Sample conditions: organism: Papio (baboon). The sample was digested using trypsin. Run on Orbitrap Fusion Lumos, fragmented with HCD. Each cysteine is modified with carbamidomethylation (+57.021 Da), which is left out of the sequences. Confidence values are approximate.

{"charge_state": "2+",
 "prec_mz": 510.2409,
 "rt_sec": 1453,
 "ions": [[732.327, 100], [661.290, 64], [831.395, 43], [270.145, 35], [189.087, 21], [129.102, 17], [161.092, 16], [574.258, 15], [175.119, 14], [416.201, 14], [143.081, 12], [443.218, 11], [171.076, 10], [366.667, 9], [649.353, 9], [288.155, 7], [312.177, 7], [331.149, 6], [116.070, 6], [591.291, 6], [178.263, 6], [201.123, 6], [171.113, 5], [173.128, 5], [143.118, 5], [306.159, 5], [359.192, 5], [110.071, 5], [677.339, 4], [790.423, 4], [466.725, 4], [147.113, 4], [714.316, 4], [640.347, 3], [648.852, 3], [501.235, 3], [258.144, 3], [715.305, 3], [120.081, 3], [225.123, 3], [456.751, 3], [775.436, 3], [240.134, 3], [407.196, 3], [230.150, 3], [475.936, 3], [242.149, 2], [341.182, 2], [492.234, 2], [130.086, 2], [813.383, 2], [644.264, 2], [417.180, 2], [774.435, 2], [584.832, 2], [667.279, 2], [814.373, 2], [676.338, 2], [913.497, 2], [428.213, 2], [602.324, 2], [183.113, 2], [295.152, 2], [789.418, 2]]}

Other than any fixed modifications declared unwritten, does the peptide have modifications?
Modifications to report: none.

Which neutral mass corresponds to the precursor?
Mass (neutral) 1018.467 Da, computed as (m/z − 1.00728) × 2.

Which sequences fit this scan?
STVASMMHR
ID confidence: secure, 99%

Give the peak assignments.
* 110.071 = immonium H
* 143.118 = int(VA-CO)
* 161.092 = a2
* 171.076 = b2-H2O
* 171.113 = int(VA)
* 173.128 = int(TV-CO)
* 175.119 = y1
* 183.113 = int(TV-H2O)
* 189.087 = b2
* 201.123 = int(TV)
* 240.134 = int(VAS-H2O)
* 258.144 = int(VAS)
* 270.145 = b3-H2O
* 288.155 = b3
* 295.152 = y2-NH3
* 312.177 = y2
* 331.149 = y5(2+)
* 341.182 = b4-H2O
* 359.192 = b4
* 366.667 = y6(2+)
* 407.196 = y7-H2O(2+)
* 416.201 = y7(2+)
* 428.213 = b5-H2O
* 443.218 = y3
* 466.725 = y8(2+)
* 501.235 = parent-H2O(2+)
* 574.258 = y4
* 644.264 = y5-NH3
* 661.290 = y5
* 714.316 = y6-H2O
* 715.305 = y6-NH3
* 732.327 = y6
* 813.383 = y7-H2O
* 814.373 = y7-NH3
* 831.395 = y7